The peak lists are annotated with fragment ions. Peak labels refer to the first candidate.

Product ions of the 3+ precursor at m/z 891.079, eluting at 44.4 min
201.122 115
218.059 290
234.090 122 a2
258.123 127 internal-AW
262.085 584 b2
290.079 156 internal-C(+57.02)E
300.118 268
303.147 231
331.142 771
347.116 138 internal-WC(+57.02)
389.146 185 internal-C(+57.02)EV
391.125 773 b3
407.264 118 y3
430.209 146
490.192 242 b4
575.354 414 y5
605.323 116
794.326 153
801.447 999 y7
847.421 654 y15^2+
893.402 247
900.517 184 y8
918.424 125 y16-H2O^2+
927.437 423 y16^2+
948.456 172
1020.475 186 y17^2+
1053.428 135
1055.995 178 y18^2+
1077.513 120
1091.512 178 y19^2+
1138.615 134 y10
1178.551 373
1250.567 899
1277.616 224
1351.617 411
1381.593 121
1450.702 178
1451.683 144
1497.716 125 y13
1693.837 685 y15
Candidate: TC(+57.02)EVAAWC(+57.02)PVEDDTHVPEPAFLK
Est. probability: 0.99
Next best: n/a
Share of listed intensity explained: 57%
Protein: P2X purinoceptor (P2RX4, A0A8C0PER1)
Species: Canis lupus
Observed mass: 2670.215 Da
Residues the ladder does not order: T1-C2, P9-V10, E11-D13, T14-H15, P17-E18, P19-A20, F21-K23

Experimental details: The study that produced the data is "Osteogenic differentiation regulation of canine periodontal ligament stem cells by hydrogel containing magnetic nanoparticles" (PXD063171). The specimen is from Canis lupus lupus. Experimental condition: material: periodontal ligament stem cells. The protease used was trypsin. Mass spectrometer used: Q Exactive.